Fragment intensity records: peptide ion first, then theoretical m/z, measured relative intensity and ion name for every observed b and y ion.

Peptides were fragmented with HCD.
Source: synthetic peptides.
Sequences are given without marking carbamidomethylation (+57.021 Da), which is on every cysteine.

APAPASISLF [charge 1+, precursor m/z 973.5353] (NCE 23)
169.097 ... 2 b2, 240.134 ... 3 b3, 337.187 ... 15 b4, 408.224 ... 21 b5, 495.256 ... 14 b6, 566.318 ... 2 y5
608.340 ... 78 b7, 695.372 ... 30 b8, 734.408 ... 100 y7, 805.445 ... 19 y8, 808.456 ... 84 b9, 902.498 ... 6 y9

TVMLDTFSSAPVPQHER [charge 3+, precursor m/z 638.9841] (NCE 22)
201.123 ... 34 b2, 332.164 ... 10 b3, 333.670 ... 4 y5++, 431.730 ... 4 y7++, 445.248 ... 3 b4, 467.249 ... 1 y8++
510.765 ... 2 y9++, 554.281 ... 5 y10++, 560.275 ... 2 b5, 627.815 ... 6 y11++, 661.323 ... 1 b6, 666.332 ... 12 y5
678.339 ... 9 y12++, 735.852 ... 28 y13++, 792.394 ... 27 y14++, 857.914 ... 100 y15++, 862.453 ... 14 y7, 907.449 ... 1 y16++
933.490 ... 1 y8, 1020.522 ... 1 y9, 1107.554 ... 2 y10

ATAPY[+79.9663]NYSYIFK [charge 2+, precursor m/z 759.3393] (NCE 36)
147.113 ... 37 y1, 173.092 ... 9 b2, 294.181 ... 74 y2, 407.265 ... 13 y3, 570.329 ... 8 y4, 637.778 ... 100 y9++
657.361 ... 13 y5, 673.297 ... 7 y10++, 820.424 ... 8 y6, 934.467 ... 11 y7, 1111.413 ... 1 b9, 1177.497 ... 12 y8
1274.549 ... 13 y9, 1345.586 ... 2 y10

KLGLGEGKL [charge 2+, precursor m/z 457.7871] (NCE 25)
132.102 ... 23 y1, 242.186 ... 24 b2, 260.197 ... 8 y2, 299.208 ... 5 b3, 317.218 ... 32 y3, 392.240 ... 45 b8++
412.292 ... 18 b4, 446.261 ... 3 y4, 469.313 ... 5 b5, 503.282 ... 23 y5, 598.356 ... 41 b6, 616.366 ... 8 y6
655.377 ... 48 b7, 673.388 ... 100 y7, 783.472 ... 35 b8, 786.472 ... 73 y8

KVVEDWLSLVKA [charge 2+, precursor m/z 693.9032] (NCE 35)
218.150 ... 100 y2, 228.171 ... 31 b2, 317.218 ... 17 y3, 327.239 ... 11 b3, 430.302 ... 6 y4, 456.282 ... 6 b4
479.256 ... 3 b8++, 517.334 ... 14 y5, 571.309 ... 11 b5, 630.419 ... 6 y6, 757.388 ... 11 b6, 816.498 ... 6 y7
870.472 ... 11 b7, 931.525 ... 9 y8, 957.504 ... 20 b8, 1060.567 ... 11 y9, 1070.588 ... 20 b9, 1159.636 ... 23 y10
1169.656 ... 11 b10, 1258.704 ... 6 y11

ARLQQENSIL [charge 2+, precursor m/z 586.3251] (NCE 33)
132.102 ... 11 y1, 228.146 ... 5 b2, 245.186 ... 10 y2, 299.177 ... 2 b5++, 341.230 ... 5 b3, 363.698 ... 4 b6++
420.720 ... 7 b7++, 464.236 ... 43 b8++, 469.288 ... 26 b4, 597.347 ... 26 b5, 726.389 ... 40 b6, 840.432 ... 29 b7
927.464 ... 100 b8, 1040.548 ... 11 b9